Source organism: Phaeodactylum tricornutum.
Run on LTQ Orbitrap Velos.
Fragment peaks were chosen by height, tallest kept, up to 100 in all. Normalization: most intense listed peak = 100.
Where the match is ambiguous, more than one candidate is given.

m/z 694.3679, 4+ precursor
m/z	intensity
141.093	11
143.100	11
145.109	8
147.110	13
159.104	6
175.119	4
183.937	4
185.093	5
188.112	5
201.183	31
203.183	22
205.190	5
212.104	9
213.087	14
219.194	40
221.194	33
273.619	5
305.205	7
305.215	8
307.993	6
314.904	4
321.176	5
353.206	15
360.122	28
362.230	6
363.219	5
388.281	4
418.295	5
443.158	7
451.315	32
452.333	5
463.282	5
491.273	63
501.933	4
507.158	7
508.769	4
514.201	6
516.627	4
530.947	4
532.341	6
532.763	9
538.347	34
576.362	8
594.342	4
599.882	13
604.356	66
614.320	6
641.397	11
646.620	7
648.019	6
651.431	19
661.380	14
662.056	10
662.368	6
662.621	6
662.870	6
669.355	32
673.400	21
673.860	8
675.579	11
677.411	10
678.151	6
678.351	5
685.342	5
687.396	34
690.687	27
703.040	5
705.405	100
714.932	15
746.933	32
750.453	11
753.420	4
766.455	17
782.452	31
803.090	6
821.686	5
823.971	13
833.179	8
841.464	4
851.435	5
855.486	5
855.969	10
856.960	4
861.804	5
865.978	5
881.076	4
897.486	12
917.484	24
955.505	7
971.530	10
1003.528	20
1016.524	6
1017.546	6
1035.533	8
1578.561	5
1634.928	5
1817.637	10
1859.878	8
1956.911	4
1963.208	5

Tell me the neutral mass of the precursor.
From (m/z − 1.00728) × 4 we get 2773.442 Da.

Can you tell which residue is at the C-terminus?
Lysine (K)

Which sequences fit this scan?
  (+304.21)-GEITPDM(+15.99)M(+15.99)AFM(+15.99)K(+304.21)DLSK(+304.21) | 98%

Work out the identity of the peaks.
705.41 b4
604.36 b3
491.27 b2
687.40 b4-H2O
538.35 y2
746.93 y7++
451.32 y1
782.45 y8++
360.12 int(PDM(+15.99))
690.69 y12+++
917.48 b6
673.40 y6++
1003.53 y12-CH4SO++
651.43 y3
766.46 y4
714.93 y7-CH4SO++
213.09 int(PD)
599.88 y5++
823.97 y9-CH4SO++
641.40 y6-CH4SO++
750.45 y8-CH4SO++
855.97 y9++
677.41 a4
305.22 cleaved tag
1035.53 y12++
576.36 a3
507.16 int(PDM(+15.99)M(+15.99))
362.23 b1
185.09 int(PD-CO)
463.28 a2

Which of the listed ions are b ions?
b1, b2, b3, b4 and b6.